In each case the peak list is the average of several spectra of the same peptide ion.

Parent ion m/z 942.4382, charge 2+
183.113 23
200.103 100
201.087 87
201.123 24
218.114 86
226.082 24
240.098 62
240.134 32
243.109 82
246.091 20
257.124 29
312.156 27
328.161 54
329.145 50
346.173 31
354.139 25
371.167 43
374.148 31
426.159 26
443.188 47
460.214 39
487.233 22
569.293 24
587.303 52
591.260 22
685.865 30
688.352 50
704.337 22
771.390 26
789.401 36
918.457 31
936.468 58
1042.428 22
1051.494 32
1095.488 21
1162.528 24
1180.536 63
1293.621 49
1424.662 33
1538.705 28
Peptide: VTEKETTFN[+0.9840]ELMNQQA - 99%
Modified residues: deamidation on N9 | Formula: C79H126N20O31S | Bonds covered: 11 of 15 | Protein: Trigger factor (tig, P0A850) | Taxon: Escherichia coli | Order not shown by the fragments: V1-T2, E3-E5, Q15-A16
Assignments: {"y2-H2O": 200.103, "y2-NH3": 201.087, "y2": 218.114, "internal NQ": 243.109, "b10": 1180.536, "b8": 936.468, "y3-H2O": 328.161, "b5": 587.303, "y3-NH3": 329.145, "b6": 688.352, "b11": 1293.621, "y4-NH3": 443.188, "internal NQQ": 371.167, "y4": 460.214, "b7": 789.401, "b12": 1424.662, "b9": 1051.494, "b8-H2O": 918.457, "internal MNQ": 374.148, "y3": 346.173, "internal QQ": 257.124, "b13": 1538.705, "b3-H2O": 312.156, "b7-H2O": 771.390, "b10-H2O": 1162.528, "b5-H2O": 569.293, "b2": 201.123, "b2-H2O": 183.113, "y5": 591.260, "y6": 704.337, "internal LMNQ": 487.233, "internal MN": 246.091}

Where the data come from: The analysed material came from Escherichia coli. Fragmented using HCD.